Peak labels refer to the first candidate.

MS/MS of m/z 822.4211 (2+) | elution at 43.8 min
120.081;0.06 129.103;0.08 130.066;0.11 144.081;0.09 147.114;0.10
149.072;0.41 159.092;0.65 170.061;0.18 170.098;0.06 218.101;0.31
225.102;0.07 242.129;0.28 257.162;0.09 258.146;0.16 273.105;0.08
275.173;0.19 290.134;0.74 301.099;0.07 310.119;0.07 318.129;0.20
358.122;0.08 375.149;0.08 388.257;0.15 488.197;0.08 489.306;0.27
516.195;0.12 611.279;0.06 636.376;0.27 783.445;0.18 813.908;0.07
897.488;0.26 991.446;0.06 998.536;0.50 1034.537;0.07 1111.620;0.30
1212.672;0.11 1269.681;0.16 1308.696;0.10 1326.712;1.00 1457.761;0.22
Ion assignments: 147.114 (y1) | 275.173 (y2) | 388.257 (y3) | 489.306 (y4) | 636.376 (y5) | 783.445 (y6) | 897.488 (y7) | 998.536 (y8) | 1111.620 (y9) | 1212.672 (y10) | 1269.681 (y11) | 1326.712 (y12) | 1457.761 (y13) | 318.129 (b2) | 375.149 (b3) | 129.103 (y1-H2O) | 257.162 (y2-H2O) | 258.146 (y2-NH3) | 1308.696 (y12-H2O) | 991.446 (b9-NH3) | 290.134 (a2) | 813.908 (precursor-NH3++) | 120.081 (imm. F) | 159.092 (imm. W)
Best hit: WMGGTLTNFFTIQK
Probability: 0.99
Molecular formula: C77H114N18O20S
Calculated mass: 1642.8177 Da
Explained intensity: 74%
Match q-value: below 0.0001
Protein: Small ribosomal subunit protein uS2 (rpsB, Q72DQ5)
Position in protein: 96-109
Species: Nitratidesulfovibrio vulgaris
Measured neutral mass: 1642.828 Da

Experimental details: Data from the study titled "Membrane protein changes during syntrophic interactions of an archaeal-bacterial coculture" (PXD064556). Species listed for the study: Nitratidesulfovibrio vulgaris str. Hildenborough and Methanococcus maripaludis S2. The sample: material: whole cells; medium: CCMA medium, anaerobic, 37 °C; time: stationary phase. enzyme=trypsin. Instrument: Orbitrap Exploris 480 (fragmentation by HCD).